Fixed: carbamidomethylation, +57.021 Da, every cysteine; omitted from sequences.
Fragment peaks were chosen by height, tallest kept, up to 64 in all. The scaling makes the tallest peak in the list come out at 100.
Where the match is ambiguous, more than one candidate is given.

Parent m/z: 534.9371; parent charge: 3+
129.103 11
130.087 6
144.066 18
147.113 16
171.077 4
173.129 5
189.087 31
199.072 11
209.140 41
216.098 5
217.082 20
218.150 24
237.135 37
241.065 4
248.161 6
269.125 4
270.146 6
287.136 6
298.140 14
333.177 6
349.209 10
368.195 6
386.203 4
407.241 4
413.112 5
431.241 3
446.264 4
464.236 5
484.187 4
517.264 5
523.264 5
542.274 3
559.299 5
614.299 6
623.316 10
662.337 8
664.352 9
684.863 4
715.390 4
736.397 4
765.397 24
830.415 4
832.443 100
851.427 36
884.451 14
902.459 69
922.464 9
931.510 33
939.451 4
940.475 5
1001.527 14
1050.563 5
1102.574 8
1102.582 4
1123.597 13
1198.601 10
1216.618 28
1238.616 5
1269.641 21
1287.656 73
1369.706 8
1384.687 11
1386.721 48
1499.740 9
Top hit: DTVANTVHTTVDTTK
Confidence: confident, 99%
Also possible: none in contention
Mods: none; Chemical formula: C66H111N19O27; Precursor error: -0.1 ppm; Bond coverage: 12 of 14
Marked peaks: 129.103 -> y1-18, 130.087 -> y1-17, 147.113 -> y1, 189.087 -> a2, 199.072 -> b2-18, 209.140 -> VH-28 internal, 216.098 -> NT internal, 217.082 -> b2, 237.135 -> VH internal, 248.161 -> y2, 269.125 -> ANT-18 internal, 287.136 -> ANT internal, 298.140 -> b3-18, 349.209 -> y3, 386.203 -> TVAN internal, 464.236 -> y4, 664.352 -> y6, 684.863 -> y13-18^2, 765.397 -> y7, 884.451 -> y8-18, 902.459 -> y8, 939.451 -> b9, 1001.527 -> y9, 1102.574 -> y10, 1198.601 -> y11-18, 1216.618 -> y11, 1269.641 -> y12-18, 1287.656 -> y12, 1369.706 -> y13-17, 1386.721 -> y13

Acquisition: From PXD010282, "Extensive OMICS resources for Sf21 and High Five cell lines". The study's record names Spodoptera frugiperda and Trichoplusia ni. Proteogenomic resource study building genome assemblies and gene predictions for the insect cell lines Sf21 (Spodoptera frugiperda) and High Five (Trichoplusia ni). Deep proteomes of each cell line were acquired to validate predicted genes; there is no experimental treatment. The sample: strain: High Five; material: cells; extract: tryptic peptides, high pH reversed-phase prefractionated; method: MaxQuant Andromeda peak list, HCD FTMS. Cleaved with trypsin. Multiply charged fragments may be listed at their singly charged m/z, since the data were charge-deconvoluted.